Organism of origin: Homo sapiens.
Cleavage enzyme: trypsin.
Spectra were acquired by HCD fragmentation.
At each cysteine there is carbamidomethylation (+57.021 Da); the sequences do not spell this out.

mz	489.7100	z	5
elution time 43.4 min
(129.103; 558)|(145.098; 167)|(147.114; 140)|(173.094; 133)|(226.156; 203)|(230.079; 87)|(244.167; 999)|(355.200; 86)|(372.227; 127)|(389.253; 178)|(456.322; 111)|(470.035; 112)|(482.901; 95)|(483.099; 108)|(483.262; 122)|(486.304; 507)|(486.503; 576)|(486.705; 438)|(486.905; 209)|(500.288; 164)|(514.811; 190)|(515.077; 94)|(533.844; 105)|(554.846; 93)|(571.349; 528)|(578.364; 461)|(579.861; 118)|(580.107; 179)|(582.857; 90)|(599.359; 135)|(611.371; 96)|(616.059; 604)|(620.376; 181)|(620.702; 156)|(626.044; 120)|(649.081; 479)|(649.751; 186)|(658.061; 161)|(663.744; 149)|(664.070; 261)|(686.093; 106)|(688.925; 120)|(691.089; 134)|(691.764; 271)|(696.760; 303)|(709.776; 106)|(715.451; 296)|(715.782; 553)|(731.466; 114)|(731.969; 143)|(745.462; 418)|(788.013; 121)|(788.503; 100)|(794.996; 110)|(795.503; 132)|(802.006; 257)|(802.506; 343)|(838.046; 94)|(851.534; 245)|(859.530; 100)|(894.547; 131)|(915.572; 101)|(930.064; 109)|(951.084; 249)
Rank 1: KTAAQVLIRFHIQRNVIVIPK
Posterior probability: 0.99
Runners-up: none close
Modified residues: none; Molecular formula: C113H194N34O26; Precursor mass error: +9.5 ppm; Measured neutral mass: 2443.514 Da; Stretches of unproven order: K1-A3, I8-I12, Q13-V16
Fragment matches:
y2	244.167
y15^3	616.059
precursor-17^5 M+1	486.503
y1-18	129.103
y18^3 M+1	715.782
precursor-17^5	486.304
y16^3	649.081
y14^3	578.364
precursor-17^5 M+2	486.705
b18^3	696.760
y18^3	715.451
y17^3	691.764
precursor-17^5 M+3	486.905
y2-18	226.156
b5	500.288
b17^3	663.744
y1	147.114
b6	599.359
b4	372.227
b5-17	483.262
b16^3	626.044
y4	456.322
y9^2	533.844
b4-17	355.200